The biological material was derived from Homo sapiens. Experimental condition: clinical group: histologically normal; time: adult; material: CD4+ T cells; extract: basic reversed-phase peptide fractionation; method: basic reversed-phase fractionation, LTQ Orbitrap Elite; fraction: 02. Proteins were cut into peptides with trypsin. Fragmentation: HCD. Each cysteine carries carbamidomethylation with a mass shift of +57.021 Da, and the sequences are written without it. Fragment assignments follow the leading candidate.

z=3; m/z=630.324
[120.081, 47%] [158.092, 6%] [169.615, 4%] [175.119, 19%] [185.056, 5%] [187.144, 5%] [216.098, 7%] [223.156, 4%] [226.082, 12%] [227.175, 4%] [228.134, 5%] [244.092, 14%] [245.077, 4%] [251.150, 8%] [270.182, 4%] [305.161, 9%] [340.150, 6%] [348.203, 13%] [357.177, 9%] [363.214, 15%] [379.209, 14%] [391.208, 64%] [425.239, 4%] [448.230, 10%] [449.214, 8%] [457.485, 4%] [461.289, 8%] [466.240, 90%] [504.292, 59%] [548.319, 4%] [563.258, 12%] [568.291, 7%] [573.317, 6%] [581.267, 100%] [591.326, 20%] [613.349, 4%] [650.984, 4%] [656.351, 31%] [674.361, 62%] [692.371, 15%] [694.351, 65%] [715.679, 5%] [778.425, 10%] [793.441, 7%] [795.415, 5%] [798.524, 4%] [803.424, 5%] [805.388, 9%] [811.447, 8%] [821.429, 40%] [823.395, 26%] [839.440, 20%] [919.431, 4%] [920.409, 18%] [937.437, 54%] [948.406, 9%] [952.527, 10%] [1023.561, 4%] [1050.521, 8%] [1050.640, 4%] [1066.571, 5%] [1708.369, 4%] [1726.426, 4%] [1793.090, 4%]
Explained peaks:
m/z 175.119: y1+
m/z 379.209: y3+
m/z 466.240: y4+
m/z 581.267: y5+
m/z 694.351: y6+
m/z 823.395: y7+
m/z 937.437: y8+
m/z 1050.521: y9+
m/z 391.208: b3+
m/z 504.292: b4+
m/z 591.326: b5+
m/z 692.371: b6+
m/z 839.440: b7+
m/z 952.527: b8+
m/z 1066.571: b9+
m/z 158.092: y1-NH3+
m/z 305.161: y2-NH3+
m/z 448.230: y4-H2O+
m/z 449.214: y4-NH3+
m/z 563.258: y5-H2O+
m/z 805.388: y7-H2O+
m/z 919.431: y8-H2O+
m/z 920.409: y8-NH3+
m/z 573.317: b5-H2O+
m/z 674.361: b6-H2O+
m/z 821.429: b7-H2O+
m/z 363.214: a3+
m/z 811.447: a7+
m/z 216.098: int NE-CO
m/z 223.156: int LH-CO
m/z 226.082: int NE-H2O
m/z 228.134: int IN
m/z 244.092: int NE
m/z 251.150: int LH
m/z 357.177: int INE
m/z 120.081: imm. F
Best match: (carb)-PLHISTFINELDSGFR
Confidence: high, 99%
Elemental formula: C85H129N23O26
Calculated mass: 1887.9479 Da
Explained intensity: 83%
Backbone bonds with an ion: 12 of 15
Protein: Translin (TSN, Q15631)
Protein positions: 167-182
Residues the ladder does not order: P1-H3, G14-F15